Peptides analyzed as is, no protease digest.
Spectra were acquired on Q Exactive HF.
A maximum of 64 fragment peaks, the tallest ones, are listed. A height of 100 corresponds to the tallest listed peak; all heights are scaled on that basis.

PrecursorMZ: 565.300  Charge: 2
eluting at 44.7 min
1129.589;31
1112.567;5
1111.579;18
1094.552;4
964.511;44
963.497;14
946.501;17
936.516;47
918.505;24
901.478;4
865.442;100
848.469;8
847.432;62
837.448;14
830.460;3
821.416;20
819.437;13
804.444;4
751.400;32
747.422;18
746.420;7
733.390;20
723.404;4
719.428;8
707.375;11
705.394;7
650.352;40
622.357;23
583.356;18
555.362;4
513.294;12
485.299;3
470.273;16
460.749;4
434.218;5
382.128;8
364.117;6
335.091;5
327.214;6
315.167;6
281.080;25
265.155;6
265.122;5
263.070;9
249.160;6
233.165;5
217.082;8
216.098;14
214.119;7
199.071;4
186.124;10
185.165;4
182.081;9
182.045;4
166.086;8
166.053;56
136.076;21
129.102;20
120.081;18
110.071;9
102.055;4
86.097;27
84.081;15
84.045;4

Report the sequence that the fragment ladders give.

For precursor m/z 565.300 and charge 2+: neutral mass 1128.585 Da.

Take a proton (1.007) as the start and read the b series from the N-terminus:
b(n) 327.214: +326.207 = a gap that this step does not resolve
b(n) 513.294: +186.080 = W
b(n) 650.352: +137.058 = H
b(n) 751.400: +101.048 = T
b(n) 865.442: +114.042 = N
b(n) 964.511: +99.069 = V
End of the b ladder to MH+ - H2O: 147.07 = F

Putting the steps together: [gap 326.207]WHTNVF. This is not a full sequence.

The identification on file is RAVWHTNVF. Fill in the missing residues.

Gap 326.207 -> RAV (326.207)
The peptide's calculated mass is 1128.583 Da.

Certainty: 99%
Fragment assignments:
110.071 imm(H)
120.081 imm(F)
166.086 y1
265.155 y2
315.167 int. TNV
327.214 b3
485.299 a4
513.294 b4
622.357 a5
650.352 b5
723.404 a6
733.390 b6-H2O
751.400 b6
837.448 a7
847.432 b7-H2O
865.442 b7
936.516 a8
946.501 b8-H2O
964.511 b8
1129.589 prec
Further peaks fit a co-eluting peptide: RAIEIYTDM[+15.9949] (2+, m/z 564.27): y1 166.053, y2 281.080, y3 382.128, b4 470.273, b5 583.356, b6 746.420